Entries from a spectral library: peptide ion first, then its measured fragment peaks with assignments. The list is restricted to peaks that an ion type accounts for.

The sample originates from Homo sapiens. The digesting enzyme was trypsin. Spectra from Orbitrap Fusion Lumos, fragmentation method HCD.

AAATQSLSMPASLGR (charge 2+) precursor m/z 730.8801
[101.071, 10] imm(Q)
[115.087, 21] a2+
[143.082, 68] b2+
[169.097, 20] internal PA
[173.092, 22] internal AT
[175.118, 9] y1+
[201.124, 6] internal SL
[212.103, 6] internal TQ-H2O
[214.119, 41] b3+
[230.114, 10] internal TQ
[232.139, 21] y2+
[297.154, 19] b4-H2O+
[315.168, 26] b4+
[425.214, 8] b5-H2O+
[512.248, 7] b6-H2O+
[600.347, 99] y6+
[818.417, 100] y8+
[931.506, 35] y9+
[1018.534, 76] y10+
[1146.584, 32] y11+
Certainty: 99%